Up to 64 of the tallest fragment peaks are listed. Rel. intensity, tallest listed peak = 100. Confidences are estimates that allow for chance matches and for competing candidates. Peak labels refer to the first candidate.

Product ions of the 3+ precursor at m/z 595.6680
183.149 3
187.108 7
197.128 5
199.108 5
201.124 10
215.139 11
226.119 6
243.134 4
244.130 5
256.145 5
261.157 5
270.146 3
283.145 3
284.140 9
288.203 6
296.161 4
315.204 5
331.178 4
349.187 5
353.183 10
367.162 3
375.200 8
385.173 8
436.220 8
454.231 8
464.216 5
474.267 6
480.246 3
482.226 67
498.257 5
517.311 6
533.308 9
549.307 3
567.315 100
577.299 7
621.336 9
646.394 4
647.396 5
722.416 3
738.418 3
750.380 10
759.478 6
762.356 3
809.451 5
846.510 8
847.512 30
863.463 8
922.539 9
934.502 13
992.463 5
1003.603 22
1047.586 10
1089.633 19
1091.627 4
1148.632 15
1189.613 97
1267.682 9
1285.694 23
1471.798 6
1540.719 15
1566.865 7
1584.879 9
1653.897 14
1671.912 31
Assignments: 261.16 = y3 | 375.20 = y4 | 474.27 = y5 | 621.34 = y6 | 750.38 = y7 | 863.46 = y8 | 934.50 = y9 | 1047.59 = y10 | 1148.63 = y11 | 1285.69 = y12 | 1471.80 = y14 | 1584.88 = y15 | 1671.91 = y16 | 201.12 = b2 | 738.42 = b7 | 922.54 = b9 | 187.11 = y2-17 | 244.13 = y3-17 | 1267.68 = y12-18 | 1566.87 = y15-18 | 1653.90 = y16-18
Suggested sequence: ISLSVHTLALEFVNGGK
How sure: 99%
Elemental formula: C81H133N21O24
Monoisotopic mass: 1783.9832 Da
Mass error: -0.6 ppm
Cleavages seen: 13 of 16
Source protein: Exosome complex component RRP46 (RRP46, P53256)
Position in protein: 156-172
Order not fixed by the main ion series: S4-V5, G15-K17

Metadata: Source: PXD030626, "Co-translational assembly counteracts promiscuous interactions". The sample analysed here came from Saccharomyces cerevisiae. Sample details: material: affinity pull-down eluate. Enzyme: trypsin. Spectra from Orbitrap Fusion Lumos. Charge deconvolution was applied to those fragments whose charge was readable.